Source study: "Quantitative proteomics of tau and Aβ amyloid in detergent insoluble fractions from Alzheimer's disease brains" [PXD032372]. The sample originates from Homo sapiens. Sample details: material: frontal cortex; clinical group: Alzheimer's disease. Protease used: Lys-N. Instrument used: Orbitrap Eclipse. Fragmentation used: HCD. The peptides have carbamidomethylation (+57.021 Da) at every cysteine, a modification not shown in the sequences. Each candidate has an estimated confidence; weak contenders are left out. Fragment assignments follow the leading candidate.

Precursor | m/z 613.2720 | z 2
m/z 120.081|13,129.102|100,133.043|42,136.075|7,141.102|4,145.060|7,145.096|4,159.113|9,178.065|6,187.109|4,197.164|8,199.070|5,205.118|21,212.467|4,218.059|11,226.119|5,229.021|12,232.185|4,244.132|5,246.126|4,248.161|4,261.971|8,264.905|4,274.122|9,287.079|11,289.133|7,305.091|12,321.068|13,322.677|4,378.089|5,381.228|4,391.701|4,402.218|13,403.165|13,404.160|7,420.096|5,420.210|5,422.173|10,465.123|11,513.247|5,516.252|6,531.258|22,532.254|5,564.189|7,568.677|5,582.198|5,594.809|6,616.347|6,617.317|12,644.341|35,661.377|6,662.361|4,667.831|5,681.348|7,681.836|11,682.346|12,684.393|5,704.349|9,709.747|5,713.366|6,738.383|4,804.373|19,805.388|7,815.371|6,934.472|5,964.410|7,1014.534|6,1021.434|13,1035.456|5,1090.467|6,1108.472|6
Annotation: 205.118 y2 +SV | 422.173 y4 +CG | 582.198 y5 +C | 289.133 b2 +KC | 402.218 b3 +I | 531.258 b4 +E | 644.341 b5 +L | 322.677 b5²⁺ | 804.373 b6 +C | 964.410 b7 +C | 1021.434 b8 +G | 1108.472 b9 +S | 187.109 y2-H2O | 244.132 y3-H2O | 404.160 y4-H2O | 564.189 y5-H2O | 513.247 b4-H2O | 1090.467 b9-H2O | 616.347 a5 | 287.079 internal-CGS-H2O | 305.091 internal-CGS | 378.089 internal-CCG | 403.165 internal-CIE | 465.123 internal-CCGS | 516.252 internal-CIEL | 133.043 imm. C(cam)
Likeliest peptide: KCIELCCGSV
Assignment confidence: near certain
Not ruled out: nothing close
Calculated mass: 1224.5301 Da
Error: -0.5 ppm
Share of listed intensity explained: 44%
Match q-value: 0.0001
Source protein: Sodium/potassium-transporting ATPase subunit alpha-1 (ATP1A1, P05023)
Location: 458-467
Precursor neutral mass: 1224.529 Da
Residues the ladder does not order: K1-C2